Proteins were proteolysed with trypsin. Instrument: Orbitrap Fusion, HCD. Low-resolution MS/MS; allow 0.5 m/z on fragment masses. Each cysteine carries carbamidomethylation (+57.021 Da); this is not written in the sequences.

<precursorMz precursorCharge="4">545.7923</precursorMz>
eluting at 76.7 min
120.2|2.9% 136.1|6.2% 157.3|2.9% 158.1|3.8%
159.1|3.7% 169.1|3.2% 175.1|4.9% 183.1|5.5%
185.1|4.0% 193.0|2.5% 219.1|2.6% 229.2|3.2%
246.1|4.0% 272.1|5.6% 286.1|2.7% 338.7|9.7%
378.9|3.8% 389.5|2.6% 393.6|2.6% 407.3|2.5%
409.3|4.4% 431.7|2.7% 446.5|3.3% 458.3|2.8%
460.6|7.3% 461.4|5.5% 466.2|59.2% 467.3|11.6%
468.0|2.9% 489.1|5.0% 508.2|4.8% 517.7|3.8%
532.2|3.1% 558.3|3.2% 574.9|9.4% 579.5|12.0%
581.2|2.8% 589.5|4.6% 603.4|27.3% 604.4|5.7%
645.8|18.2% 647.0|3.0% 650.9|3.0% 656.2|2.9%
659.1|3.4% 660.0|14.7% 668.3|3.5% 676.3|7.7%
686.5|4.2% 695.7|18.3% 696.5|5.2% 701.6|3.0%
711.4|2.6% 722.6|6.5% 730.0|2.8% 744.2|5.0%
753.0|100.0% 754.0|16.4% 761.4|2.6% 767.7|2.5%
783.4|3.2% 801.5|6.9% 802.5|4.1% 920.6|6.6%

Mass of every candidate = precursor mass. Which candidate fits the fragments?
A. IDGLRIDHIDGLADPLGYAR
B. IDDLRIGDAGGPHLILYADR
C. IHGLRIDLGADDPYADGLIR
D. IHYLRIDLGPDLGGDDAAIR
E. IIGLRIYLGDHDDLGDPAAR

Option A, IDGLRIDHIDGLADPLGYAR. Ion types: b and y; matched: 23 for A, 7 for B, 8 for C, 7 for D and 9 for E.

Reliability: 0.99
Labelled peaks: 136.1 Y immonium | 175.1 y1+ | 246.1 y2+ | 286.1 b3+ | 338.7 y6++ | 409.3 y3+ | 466.2 y4+ | 467.3 y4+ isotope | 579.5 y5+ | 603.4 b11++ | 660.0 b12++ | 668.3 b6+ | 676.3 y6+ | 695.7 b13++ | 753.0 b14++ | 783.4 b7+ | 920.6 b8+